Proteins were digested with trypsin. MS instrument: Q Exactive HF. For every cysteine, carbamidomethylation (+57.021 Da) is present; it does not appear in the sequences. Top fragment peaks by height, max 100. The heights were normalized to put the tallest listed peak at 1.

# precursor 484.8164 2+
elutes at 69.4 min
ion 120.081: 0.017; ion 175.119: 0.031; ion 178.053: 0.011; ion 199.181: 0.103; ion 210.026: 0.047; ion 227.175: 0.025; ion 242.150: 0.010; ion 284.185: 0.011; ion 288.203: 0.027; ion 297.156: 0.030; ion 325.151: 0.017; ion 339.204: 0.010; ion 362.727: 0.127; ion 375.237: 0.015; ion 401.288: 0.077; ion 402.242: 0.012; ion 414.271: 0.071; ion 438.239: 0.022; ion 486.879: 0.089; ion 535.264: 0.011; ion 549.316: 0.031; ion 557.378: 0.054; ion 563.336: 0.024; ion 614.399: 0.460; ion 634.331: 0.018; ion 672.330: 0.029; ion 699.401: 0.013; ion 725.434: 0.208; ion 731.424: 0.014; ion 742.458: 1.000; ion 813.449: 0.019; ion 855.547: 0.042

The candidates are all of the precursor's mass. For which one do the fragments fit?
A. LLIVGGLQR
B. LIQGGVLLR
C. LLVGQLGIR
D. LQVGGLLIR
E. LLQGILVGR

Option B, LIQGGVLLR. Totals of matched b and y ions: 4 for A, 8 for B, 5 for C, 5 for D and 6 for E.

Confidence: 99%
Fragment ions: 175.119: y(1) | 288.203: y(2) | 401.288: y(3) | 557.378: y(5) | 614.399: y(6) | 742.458: y(7) | 855.547: y(8) | 227.175: b(2) | 725.434: y(7)-NH3 | 199.181: a(2) | 242.150: int. IQ